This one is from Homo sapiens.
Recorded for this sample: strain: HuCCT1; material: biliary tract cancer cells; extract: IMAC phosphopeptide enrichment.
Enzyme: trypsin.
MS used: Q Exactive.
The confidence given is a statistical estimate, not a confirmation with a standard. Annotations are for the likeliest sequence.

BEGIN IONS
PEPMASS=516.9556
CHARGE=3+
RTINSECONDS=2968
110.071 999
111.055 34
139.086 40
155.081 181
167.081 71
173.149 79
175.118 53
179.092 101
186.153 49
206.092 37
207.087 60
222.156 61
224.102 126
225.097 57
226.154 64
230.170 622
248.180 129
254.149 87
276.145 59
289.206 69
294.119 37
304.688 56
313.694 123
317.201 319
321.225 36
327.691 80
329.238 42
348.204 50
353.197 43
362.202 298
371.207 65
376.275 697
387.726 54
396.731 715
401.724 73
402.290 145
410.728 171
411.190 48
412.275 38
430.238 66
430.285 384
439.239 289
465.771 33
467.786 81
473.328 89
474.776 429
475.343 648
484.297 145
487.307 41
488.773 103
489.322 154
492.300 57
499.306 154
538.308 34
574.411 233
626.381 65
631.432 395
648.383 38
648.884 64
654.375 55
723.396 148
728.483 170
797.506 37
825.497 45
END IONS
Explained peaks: [(376.275, "y1"), (475.343, "y2"), (574.411, "y3"), (631.432, "y4"), (728.483, "y5"), (317.201, "b1"), (430.285, "b2"), (654.375, "b4"), (327.691, "b4 2+"), (411.190, "b5 2+"), (797.506, "y6-H3PO4"), (467.786, "y7-H3PO4 2+"), (412.275, "b2-H2O"), (499.306, "b3-H2O"), (723.396, "b5-H3PO4"), (362.202, "b5-H3PO4 2+"), (410.728, "b6-H3PO4 2+"), (439.239, "b7-H3PO4 2+"), (488.773, "b8-H3PO4 2+"), (538.308, "b9-H3PO4 2+"), (289.206, "a1"), (402.290, "a2"), (489.322, "a3"), (626.381, "a4"), (484.297, "precursor-H3PO4 3+"), (155.081, "int(PG)"), (207.087, "int(SH-H2O)"), (225.097, "int(SH)"), (254.149, "int(PGV)"), (110.071, "imm H"), (230.170, "intact tag")]
Rank 1: [+229.1629]-SLSHS[+79.9663]PGVVK[+229.1629] - high, 99%
Calculated mass: 1547.8478 Da | Precursor error: -1.8 ppm | Backbone bonds with an ion: 8 of 9 | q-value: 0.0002 | Taxon: Homo sapiens | Observed mass: 1547.845 Da